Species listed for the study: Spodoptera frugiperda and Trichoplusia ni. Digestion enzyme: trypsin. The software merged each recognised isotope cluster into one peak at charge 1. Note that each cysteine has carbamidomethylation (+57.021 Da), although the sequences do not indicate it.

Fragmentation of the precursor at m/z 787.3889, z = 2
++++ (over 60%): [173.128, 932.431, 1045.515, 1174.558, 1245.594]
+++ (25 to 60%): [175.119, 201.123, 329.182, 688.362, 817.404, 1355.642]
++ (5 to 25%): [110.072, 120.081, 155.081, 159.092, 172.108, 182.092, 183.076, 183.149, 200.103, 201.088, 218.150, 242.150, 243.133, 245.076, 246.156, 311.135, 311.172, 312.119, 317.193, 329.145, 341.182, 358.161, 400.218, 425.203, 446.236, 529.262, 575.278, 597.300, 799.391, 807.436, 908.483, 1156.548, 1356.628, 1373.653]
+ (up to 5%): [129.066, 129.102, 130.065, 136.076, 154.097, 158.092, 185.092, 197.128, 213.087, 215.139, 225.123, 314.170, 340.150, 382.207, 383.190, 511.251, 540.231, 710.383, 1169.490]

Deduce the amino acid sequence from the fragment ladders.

The precursor is at m/z 787.3889, its charge is 2+, and its neutral mass is 1572.763 Da.

We read the y series from the C-terminus, starting from water plus a proton (19.018):
y1 175.119: +156.101 = R
y2 246.156: +71.037 = A
y3 317.193: +71.037 = A
y4 446.236: +129.043 = E
y5 575.278: +129.042 = E
y6 688.362: +113.084 = L/I
y7 817.404: +129.042 = E
y8 932.431: +115.027 = D
y9 1045.515: +113.084 = L/I
y10 1174.558: +129.043 = E
y11 1245.594: +71.036 = A
y12 1373.653: +128.059 = Q
Mass difference, last y ion to MH+: 200.12 = a gap that could be L/I + S, or T + V

The b series is read from the N-terminus and starts from a proton (1.007):
b2 201.123: +200.116 = a gap that could be L/I + S, or T + V
b3 329.182: +128.059 = Q
b4 400.218: +71.036 = A
b5 529.262: +129.044 = E

Putting the steps together: [200.116 Da]QAELDELEEAAR. This is not a full sequence. L stands for leucine or isoleucine, which have the same mass.

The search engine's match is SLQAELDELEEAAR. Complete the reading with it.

200.116 Da is SL, whose residues add up to 200.116.
Its calculated mass is 1572.763 Da, and the precursor gives 1572.763.

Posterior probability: 0.99
Fragment annotation: 158.092 y1-NH3; 172.108 internal-QA-CO; 173.128 a2; 175.119 y1; 183.076 internal-AE-H2O; 200.103 internal-QA; 201.088 internal-AE; 201.123 b2; 215.139 internal-EL-CO; 225.123 internal-EL-H2O; 242.150 internal-LQ; 243.133 internal-EL; 245.076 internal-DE; 246.156 y2; 311.135 internal-QAE-H2O; 311.172 b3-H2O; 314.170 internal-AEL; 317.193 y3; 329.145 internal-QAE; 329.182 b3; 340.150 internal-ELD-H2O; 358.161 internal-ELD; 382.207 b4-H2O; 383.190 b4-NH3; 400.218 b4; 446.236 y4; 511.251 b5-H2O; 529.262 b5; 575.278 y5; 688.362 y6; 799.391 y7-H2O; 817.404 y7; 932.431 y8; 1045.515 y9; 1156.548 y10-H2O; 1174.558 y10; 1245.594 y11; 1355.642 y12-H2O; 1356.628 y12-NH3; 1373.653 y12